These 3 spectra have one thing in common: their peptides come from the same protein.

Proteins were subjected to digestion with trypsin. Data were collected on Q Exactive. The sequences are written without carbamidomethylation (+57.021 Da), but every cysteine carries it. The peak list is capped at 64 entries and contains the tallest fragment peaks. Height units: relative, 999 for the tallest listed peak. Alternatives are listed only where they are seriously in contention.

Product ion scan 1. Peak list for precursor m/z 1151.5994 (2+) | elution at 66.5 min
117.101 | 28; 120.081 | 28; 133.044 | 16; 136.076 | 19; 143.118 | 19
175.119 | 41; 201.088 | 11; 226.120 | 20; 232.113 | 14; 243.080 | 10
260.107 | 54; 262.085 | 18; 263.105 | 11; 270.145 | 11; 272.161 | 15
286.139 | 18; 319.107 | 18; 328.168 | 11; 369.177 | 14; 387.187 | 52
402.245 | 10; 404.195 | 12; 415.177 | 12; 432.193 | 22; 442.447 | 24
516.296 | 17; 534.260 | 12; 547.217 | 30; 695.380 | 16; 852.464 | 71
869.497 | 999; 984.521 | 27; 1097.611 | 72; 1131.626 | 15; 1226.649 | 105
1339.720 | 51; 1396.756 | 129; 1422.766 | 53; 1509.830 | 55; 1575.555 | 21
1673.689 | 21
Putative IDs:
  VCTGLDFLGLEIDPQKNNIR, 99%
Labelled peaks: [(175.119, "y_1+"), (402.245, "y_3+"), (516.296, "y_4+"), (869.497, "y_7+"), (984.521, "y_8+"), (1097.611, "y_9+"), (1226.649, "y_10+"), (1339.720, "y_11+"), (1396.756, "y_12+"), (1509.830, "y_13+"), (260.107, "b_2+"), (852.464, "y_7-NH3+"), (232.113, "a_2+"), (226.120, "int(PQ)"), (262.085, "int(CT)"), (263.105, "int(DF)"), (272.161, "int(TGL)"), (286.139, "int(GLD)"), (319.107, "int(CTG)"), (387.187, "int(TGLD)"), (432.193, "int(CTGL)"), (695.380, "int(PQKNNI)"), (120.081, "Imm-F"), (133.044, "Imm-C(cam)")]

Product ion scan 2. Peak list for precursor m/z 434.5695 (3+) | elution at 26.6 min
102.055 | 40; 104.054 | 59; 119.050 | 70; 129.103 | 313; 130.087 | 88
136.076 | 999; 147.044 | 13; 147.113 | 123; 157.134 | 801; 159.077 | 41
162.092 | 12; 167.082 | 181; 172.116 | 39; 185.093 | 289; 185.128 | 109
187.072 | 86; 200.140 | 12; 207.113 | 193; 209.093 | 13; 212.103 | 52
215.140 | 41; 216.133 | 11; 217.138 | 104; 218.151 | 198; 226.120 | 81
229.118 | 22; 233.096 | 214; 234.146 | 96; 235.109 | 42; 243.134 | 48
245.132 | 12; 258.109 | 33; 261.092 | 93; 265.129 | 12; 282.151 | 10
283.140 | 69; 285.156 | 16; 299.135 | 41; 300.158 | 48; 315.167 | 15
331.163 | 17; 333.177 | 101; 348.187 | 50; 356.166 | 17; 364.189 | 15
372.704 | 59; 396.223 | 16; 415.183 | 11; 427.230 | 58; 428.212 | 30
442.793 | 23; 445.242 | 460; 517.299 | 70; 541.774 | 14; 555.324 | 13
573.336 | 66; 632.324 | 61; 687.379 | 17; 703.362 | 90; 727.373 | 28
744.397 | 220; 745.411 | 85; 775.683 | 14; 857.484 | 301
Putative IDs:
  AIEMLGNKPNSK, 99%
Labelled peaks: [(147.113, "y_1+"), (234.146, "y_2+"), (348.187, "y_3+"), (445.242, "y_4+"), (573.336, "y_5+"), (687.379, "y_6+"), (744.397, "y_7+"), (372.704, "y_7++"), (857.484, "y_8+"), (185.128, "b_2+"), (129.103, "y_1-H2O+"), (130.087, "y_1-NH3+"), (216.133, "y_2-H2O+"), (331.163, "y_3-NH3+"), (427.230, "y_4-H2O+"), (428.212, "y_4-NH3+"), (555.324, "y_5-H2O+"), (727.373, "y_7-NH3+"), (364.189, "y_7-NH3++"), (157.134, "a_2+"), (285.156, "int(LGN)"), (299.135, "int(PNS)"), (102.055, "Imm-E"), (104.054, "Imm-M")]
Further peaks fit a co-eluting peptide: YADALDAK (2+), giving y_2+ 218.151, b_2+ 235.109, y_3+ 333.177, y_5+ 517.299, y_6+ 632.324, y_7+ 703.362

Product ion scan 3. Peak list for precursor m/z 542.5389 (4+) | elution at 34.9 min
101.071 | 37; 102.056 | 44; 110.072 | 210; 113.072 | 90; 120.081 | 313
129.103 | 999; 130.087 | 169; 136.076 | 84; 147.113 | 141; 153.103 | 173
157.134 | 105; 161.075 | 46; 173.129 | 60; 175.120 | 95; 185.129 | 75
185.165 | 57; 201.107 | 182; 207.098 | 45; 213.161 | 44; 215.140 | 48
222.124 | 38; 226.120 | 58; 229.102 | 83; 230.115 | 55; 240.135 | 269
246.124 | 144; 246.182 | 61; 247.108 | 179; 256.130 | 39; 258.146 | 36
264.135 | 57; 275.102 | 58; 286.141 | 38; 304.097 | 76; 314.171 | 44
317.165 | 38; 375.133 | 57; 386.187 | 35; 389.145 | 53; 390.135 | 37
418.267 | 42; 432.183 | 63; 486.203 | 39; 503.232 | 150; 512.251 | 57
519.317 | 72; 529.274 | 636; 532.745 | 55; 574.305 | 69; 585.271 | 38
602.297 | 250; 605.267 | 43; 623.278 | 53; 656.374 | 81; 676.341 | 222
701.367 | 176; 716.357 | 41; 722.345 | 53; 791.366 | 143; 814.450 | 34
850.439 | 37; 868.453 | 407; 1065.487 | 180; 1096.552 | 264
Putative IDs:
  KGMDAVVIEKPMPDHTTAVK, 99%
Labelled peaks: [(147.113, "y_1+"), (246.182, "y_2+"), (418.267, "y_4+"), (519.317, "y_5+"), (656.374, "y_6+"), (868.453, "y_8+"), (1096.552, "y_10+"), (317.165, "b_3+"), (503.232, "b_5+"), (602.297, "b_6+"), (701.367, "b_7+"), (814.450, "b_8+"), (129.103, "y_1-H2O+"), (130.087, "y_1-NH3+"), (850.439, "y_8-H2O+"), (486.203, "b_5-NH3+"), (585.271, "b_6-NH3+"), (574.305, "a_6+"), (286.141, "int(DAV)"), (304.097, "int(GMD)"), (375.133, "int(GMDA)"), (623.278, "int(PDHTTA)"), (102.056, "Imm-E"), (110.072, "Imm-H")]

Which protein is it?
Acetate kinase (ackA, A0A0B7H073, Treponema phagedenis).

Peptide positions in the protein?
KGMDAVVIEKPMPDHTTAVK (46-65), AIEMLGNKPNSK (191-202), VCTGLDFLGLEIDPQKNNIR (342-361).

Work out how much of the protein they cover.
52/396 residues (13%).